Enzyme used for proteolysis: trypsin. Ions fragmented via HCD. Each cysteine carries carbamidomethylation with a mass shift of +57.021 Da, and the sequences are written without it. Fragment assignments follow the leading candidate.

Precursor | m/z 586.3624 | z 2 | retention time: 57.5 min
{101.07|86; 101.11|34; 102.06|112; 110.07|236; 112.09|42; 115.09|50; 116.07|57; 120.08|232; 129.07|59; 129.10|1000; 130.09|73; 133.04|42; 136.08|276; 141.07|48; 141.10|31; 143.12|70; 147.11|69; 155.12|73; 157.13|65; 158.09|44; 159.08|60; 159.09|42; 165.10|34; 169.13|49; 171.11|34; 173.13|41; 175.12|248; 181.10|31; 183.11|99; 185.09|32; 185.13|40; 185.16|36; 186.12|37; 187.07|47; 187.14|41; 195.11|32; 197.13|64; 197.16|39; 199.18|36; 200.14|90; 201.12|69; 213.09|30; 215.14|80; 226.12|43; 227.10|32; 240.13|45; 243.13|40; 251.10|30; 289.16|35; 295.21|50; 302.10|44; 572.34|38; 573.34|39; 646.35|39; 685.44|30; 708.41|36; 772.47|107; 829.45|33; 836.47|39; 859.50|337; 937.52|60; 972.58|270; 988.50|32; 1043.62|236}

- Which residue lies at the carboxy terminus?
  Residue: arginine (R).

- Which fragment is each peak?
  [(101.11, "a(1)"), (112.09, "immonium R-NH3"), (158.09, "y(1)-NH3"), (175.12, "y(1)"), (183.11, "b(2)-NH3"), (200.14, "b(2)"), (295.21, "b(3)-H2O"), (685.44, "y(6)"), (772.47, "y(7)"), (859.50, "y(8)"), (972.58, "y(9)"), (1043.62, "y(10)")]

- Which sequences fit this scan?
  - KAISSANLLVR, high, 99%

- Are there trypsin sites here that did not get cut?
  Missed after K1; count 1.

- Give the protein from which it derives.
  Echinoderm microtubule-associated protein-like 3 (EML3, Q32P44), residues 173 to 183.

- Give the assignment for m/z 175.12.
  m/z 175.12 represents y(1), namely the last residue (R), charge 1+.

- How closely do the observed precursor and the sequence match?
  Compared with the calculated m/z (586.3615), the error amounts to +1.5 ppm.